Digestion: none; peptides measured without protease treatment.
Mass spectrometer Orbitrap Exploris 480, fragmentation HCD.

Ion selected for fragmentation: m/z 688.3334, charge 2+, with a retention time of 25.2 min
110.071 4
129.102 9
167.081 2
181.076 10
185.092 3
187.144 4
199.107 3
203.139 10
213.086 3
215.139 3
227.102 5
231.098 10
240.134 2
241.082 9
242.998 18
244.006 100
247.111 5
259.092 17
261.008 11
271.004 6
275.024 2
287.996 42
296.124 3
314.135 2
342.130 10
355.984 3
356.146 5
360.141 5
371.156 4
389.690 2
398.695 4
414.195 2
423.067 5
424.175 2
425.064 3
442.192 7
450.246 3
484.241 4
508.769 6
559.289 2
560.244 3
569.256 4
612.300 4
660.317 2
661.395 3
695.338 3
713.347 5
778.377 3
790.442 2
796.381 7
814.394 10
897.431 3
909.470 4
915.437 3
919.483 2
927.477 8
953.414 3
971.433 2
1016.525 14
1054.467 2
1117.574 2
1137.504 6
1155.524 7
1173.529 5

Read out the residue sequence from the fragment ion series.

With m/z 688.3334 and charge 2+, the precursor has a neutral mass of 1374.652 Da.

From the C-terminus, the y series, with water plus one proton (19.018) as its origin:
y2 203.139: +184.121 = a gap that could be A + L/I
y? 661.395: +458.256 = an unresolved gap
y? 919.483: +258.088 = a gap consistent with E + E
y? 1016.525: +97.042 = P
y? 1117.574: +101.049 = T
Spacing between the final y ion and MH+: 258.09 = a gap consistent with E + E

b series | from N-terminus | start H+ (1.007):
b2 259.092: +258.085 = a gap consistent with E + E
b3 360.141: +101.049 = T
b? 971.433: +611.292 = an unresolved gap
b? 1173.529: +202.096 = a gap that could be A + M, or C + V, or T + T
Last b -> MH+ - H2O (whole peptide): 184.12 = a gap that could be A + L/I

Between the cleavages of b 971.433 and y 661.395, by the precursor mass: 256.16 = a gap that could be K + Q

Together the steps give [258.085 Da]TP[258.088 Da][256.16 Da][202.096 Da][184.121 Da], with each open stretch written as its mass.

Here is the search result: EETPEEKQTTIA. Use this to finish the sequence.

The gap of 258.085 is EE, calculated 258.085.
The gap of 258.088 is EE, calculated 258.085.
The gap of 256.16 is KQ, calculated 256.154.
The gap of 202.096 is TT, calculated 202.095.
The gap of 184.121 is IA, calculated 184.121.
Total: 1374.651 Da calculated, 1374.652 Da from the precursor.

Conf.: 0.99
Peaks accounted for:
mz,ion
203.139,y2+
661.395,y6+
919.483,y8+
1016.525,y9+
508.769,y9++
1117.574,y10+
559.289,y10++
259.092,b2+
360.141,b3+
971.433,b8+
1173.529,b10+
241.082,b2-H2O+
342.130,b3-H2O+
953.414,b8-H2O+
1054.467,b9-H2O+
1155.524,b10-H2O+
231.098,a2+
356.146,internal-PEE
484.241,internal-PEEK
612.300,internal-PEEKQ
713.347,internal-PEEKQT